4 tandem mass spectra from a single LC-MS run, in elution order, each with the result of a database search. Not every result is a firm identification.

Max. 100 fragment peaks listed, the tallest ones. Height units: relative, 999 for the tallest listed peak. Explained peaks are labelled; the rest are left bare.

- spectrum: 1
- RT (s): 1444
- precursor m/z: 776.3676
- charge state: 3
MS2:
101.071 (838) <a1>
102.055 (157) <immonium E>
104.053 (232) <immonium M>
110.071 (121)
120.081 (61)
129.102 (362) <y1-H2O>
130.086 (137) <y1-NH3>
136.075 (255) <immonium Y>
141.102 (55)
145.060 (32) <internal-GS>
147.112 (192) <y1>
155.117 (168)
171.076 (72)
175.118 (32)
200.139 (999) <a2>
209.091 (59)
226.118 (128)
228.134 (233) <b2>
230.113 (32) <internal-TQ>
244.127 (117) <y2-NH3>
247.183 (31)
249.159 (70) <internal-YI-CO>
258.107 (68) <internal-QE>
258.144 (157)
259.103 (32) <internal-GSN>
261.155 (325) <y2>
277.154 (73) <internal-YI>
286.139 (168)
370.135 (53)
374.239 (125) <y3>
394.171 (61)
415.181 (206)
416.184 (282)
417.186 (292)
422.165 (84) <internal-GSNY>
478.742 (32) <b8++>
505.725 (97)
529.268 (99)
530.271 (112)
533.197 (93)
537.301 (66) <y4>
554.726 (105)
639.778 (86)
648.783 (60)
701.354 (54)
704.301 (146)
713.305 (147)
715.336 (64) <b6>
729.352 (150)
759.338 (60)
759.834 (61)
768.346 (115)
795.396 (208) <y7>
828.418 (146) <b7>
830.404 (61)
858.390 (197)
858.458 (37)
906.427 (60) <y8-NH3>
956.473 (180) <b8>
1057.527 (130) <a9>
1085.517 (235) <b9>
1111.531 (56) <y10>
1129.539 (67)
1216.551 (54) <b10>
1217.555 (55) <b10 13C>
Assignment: [Carbamidomethyl]-AVSDRELQEMSTQGSNYINK (confidence 0.70)

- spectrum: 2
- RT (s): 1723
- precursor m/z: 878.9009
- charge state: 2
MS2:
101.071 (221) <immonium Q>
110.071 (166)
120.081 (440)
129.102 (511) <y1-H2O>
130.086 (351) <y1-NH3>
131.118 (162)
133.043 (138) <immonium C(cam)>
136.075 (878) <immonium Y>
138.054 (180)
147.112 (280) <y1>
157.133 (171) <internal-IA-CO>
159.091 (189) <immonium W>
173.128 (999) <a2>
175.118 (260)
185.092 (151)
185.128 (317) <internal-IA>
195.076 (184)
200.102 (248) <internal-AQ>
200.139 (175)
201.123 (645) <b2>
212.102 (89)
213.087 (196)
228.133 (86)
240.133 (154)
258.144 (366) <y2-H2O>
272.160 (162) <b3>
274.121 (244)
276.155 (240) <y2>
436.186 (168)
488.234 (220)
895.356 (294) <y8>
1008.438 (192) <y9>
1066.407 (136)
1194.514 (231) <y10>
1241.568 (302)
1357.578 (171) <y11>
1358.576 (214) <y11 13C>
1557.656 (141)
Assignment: SIAQYWLGC[Carbamidomethyl]PAPDEK + a sodium ion in place of a proton (+21.982 Da) (site open) (confidence 0.90)

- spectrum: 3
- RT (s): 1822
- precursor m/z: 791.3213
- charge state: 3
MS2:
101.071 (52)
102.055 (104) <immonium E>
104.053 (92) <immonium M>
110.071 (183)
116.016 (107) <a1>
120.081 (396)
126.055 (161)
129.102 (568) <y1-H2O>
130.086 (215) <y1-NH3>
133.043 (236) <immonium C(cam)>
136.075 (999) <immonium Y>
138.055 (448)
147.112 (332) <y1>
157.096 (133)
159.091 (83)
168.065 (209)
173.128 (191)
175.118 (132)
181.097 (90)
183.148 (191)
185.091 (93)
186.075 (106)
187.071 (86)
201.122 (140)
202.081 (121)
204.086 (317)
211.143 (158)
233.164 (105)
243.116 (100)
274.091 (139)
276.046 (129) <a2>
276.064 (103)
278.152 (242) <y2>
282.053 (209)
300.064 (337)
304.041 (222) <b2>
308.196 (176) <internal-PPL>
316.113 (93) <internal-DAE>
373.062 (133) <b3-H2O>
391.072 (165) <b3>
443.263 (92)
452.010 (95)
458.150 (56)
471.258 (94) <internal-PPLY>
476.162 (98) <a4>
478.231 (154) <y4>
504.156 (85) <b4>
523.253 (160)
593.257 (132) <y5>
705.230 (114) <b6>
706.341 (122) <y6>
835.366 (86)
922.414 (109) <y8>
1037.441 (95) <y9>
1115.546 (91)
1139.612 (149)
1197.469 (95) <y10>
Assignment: C[Pyro-carbamidomethyl]C[Carbamidomethyl]SINSPPLYC[Carbamidomethyl]DSEIDAEMK (confidence 0.90)
Precursor mass error: -2.4 ppm

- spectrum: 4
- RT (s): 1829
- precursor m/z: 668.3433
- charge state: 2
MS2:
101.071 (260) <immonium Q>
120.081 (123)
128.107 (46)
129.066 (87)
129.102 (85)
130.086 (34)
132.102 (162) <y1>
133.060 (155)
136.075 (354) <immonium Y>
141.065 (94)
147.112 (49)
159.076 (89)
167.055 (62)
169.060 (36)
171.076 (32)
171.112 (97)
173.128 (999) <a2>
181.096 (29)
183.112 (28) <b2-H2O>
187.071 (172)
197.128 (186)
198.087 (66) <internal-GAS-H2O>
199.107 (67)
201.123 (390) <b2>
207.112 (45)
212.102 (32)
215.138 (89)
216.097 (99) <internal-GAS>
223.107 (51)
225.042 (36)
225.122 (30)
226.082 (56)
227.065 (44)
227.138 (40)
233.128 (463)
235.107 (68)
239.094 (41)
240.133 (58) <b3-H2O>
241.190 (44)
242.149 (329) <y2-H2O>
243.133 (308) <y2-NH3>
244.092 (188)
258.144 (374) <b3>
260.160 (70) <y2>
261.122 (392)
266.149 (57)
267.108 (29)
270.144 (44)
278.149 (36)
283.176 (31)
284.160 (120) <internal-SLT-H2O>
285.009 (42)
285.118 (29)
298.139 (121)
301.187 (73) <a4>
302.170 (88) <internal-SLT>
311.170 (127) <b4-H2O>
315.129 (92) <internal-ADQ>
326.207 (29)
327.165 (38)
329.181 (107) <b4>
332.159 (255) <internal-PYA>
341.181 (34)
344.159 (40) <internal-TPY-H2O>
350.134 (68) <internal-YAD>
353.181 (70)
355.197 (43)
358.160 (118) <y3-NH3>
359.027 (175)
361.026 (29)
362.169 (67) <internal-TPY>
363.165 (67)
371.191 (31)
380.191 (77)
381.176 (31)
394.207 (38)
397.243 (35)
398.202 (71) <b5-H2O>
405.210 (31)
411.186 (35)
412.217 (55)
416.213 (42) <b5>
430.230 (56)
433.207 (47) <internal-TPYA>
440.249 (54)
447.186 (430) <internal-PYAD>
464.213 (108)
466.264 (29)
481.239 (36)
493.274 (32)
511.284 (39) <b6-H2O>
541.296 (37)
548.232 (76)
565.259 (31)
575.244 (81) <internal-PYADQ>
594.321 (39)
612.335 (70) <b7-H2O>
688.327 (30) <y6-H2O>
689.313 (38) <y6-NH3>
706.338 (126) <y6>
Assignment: SLGASLTPYADQL (confidence 0.99)
Precursor mass error: +0.2 ppm
Termini: one end was not made by the enzyme

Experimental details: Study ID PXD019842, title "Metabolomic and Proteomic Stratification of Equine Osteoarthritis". The sample was sourced from Equus caballus. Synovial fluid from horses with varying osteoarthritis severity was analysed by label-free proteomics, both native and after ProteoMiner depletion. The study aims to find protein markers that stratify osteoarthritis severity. Experimental condition: material: synovial fluid; extract: ProteoMiner depleted. Proteolysis: trypsin. Data were collected on Q Exactive.